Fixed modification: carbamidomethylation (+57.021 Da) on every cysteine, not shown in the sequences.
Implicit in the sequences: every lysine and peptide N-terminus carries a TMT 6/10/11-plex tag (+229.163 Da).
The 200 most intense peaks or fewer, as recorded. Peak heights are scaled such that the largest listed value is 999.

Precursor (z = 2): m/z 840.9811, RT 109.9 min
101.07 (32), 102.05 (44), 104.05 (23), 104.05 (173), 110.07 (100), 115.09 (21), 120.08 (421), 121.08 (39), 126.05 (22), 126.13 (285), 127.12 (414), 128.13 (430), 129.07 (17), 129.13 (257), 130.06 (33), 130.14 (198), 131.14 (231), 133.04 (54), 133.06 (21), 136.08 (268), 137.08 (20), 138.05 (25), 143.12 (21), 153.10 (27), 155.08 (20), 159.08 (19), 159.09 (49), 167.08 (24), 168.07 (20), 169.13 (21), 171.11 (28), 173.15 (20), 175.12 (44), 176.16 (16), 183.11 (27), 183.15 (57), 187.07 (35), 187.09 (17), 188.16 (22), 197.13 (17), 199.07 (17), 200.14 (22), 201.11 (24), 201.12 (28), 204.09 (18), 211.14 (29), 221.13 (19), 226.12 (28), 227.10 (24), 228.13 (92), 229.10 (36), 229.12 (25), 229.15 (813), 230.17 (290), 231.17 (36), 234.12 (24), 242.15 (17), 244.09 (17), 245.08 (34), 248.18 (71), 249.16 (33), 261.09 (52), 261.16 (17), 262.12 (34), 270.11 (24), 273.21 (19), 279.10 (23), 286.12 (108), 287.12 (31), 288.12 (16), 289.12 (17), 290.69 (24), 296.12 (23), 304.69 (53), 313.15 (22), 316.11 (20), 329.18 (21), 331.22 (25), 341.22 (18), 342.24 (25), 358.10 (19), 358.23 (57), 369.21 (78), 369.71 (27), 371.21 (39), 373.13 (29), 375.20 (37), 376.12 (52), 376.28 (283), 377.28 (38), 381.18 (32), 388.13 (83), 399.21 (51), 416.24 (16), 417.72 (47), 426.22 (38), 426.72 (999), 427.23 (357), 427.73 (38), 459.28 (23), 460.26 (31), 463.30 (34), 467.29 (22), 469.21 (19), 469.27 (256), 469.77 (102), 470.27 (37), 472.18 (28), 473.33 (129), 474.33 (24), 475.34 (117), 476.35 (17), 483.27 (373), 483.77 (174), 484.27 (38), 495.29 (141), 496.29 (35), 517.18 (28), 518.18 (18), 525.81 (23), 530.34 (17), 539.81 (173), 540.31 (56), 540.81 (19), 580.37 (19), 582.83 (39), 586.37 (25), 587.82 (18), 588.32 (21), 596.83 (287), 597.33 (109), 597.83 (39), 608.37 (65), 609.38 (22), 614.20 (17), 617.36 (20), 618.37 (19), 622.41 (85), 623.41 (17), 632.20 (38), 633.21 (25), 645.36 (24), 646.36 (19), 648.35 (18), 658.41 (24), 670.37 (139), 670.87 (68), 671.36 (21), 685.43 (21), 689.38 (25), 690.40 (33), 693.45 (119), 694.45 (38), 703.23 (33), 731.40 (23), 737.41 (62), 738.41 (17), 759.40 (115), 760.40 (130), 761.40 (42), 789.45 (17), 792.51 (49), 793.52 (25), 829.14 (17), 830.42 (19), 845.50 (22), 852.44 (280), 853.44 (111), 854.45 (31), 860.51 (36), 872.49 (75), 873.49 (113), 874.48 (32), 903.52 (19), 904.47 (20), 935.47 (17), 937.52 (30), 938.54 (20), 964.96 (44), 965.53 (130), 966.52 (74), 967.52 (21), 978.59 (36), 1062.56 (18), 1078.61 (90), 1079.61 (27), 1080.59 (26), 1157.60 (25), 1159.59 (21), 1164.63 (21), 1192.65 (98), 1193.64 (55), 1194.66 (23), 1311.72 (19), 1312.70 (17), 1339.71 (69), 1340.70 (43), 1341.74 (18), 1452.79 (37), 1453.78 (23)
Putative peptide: QHLEDILNFLPL
ID confidence: 99%
PTMs: only the fixed ones | Formula: C76[13C]4H126N17[15N]O21 | Calculated monoisotopic mass: 1679.9449 Da | Explained intensity: 48% | Cleavages seen: 10 of 11 | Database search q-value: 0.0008 | Neutral mass: 1679.948 Da | Order not shown by the fragments: P11-L12
Peaks accounted for:
101.07 Imm-Q
102.05 Imm-E
110.07 Imm-H
120.08 Imm-F
121.08 Imm-F 13C
126.13 reporter ion
127.12 reporter ion
128.13 reporter ion
129.13 reporter ion
130.14 reporter ion
131.14 reporter ion
211.14 y(2)-H2O
229.15 y(2)
230.17 tag ion
231.17 tag ion 13C
341.22 int(ILN)
342.24 y(3)
358.23 b(1)
375.20 int(LNF)
467.29 a(2)
483.27 b(6)++
483.77 b(6)++ 13C
484.27 b(6)++ 13C2
495.29 b(2)
496.29 b(2) 13C
539.81 b(7)++
540.31 b(7)++ 13C
540.81 b(7)++ 13C2
580.37 a(3)
588.32 b(8)-NH3++
596.83 b(8)++
597.33 b(8)++ 13C
597.83 b(8)++ 13C2
608.37 b(3)
609.38 b(3) 13C
670.37 b(9)++
670.87 b(9)++ 13C
671.36 b(9)++ 13C2
737.41 b(4)
738.41 b(4) 13C
852.44 b(5)
853.44 b(5) 13C
854.45 b(5) 13C2
965.53 b(6)
966.52 b(6) 13C
967.52 b(6) 13C2
1078.61 b(7)
1079.61 b(7) 13C
1192.65 b(8)
1311.72 a(9)
1339.71 b(9)

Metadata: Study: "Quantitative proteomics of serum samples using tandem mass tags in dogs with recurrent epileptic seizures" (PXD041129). Source organism: Canis lupus. Serum proteomes of dogs were compared across four groups: healthy controls, idiopathic epilepsy with antiepileptic medication, idiopathic epilepsy without medication, and structural epilepsy. Samples were labeled with TMT six-plex and pooled with an internal standard. Sample details: material: serum. The peptides come from proteins digested with trypsin. Acquisition was done on Q Exactive.